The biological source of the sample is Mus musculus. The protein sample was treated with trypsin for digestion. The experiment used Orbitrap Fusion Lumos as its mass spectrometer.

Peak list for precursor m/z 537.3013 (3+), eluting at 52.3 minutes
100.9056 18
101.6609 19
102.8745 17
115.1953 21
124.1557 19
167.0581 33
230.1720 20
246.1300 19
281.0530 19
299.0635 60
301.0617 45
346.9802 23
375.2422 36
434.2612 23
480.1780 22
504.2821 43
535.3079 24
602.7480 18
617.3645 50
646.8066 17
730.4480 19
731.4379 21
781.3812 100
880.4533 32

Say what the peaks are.
y3	375.24
y4	504.28
y5	617.36
y6	730.45
b1	434.26
b2	535.31
b4	781.38
b5	880.45

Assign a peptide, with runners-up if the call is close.
1. (+304.21)-ETMDVLLEISR, probability 0.99

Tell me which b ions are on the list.
b1, b2, b4 and b5.

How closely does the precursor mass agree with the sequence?
The error is +6.4 ppm relative to the theoretical m/z of 537.2979.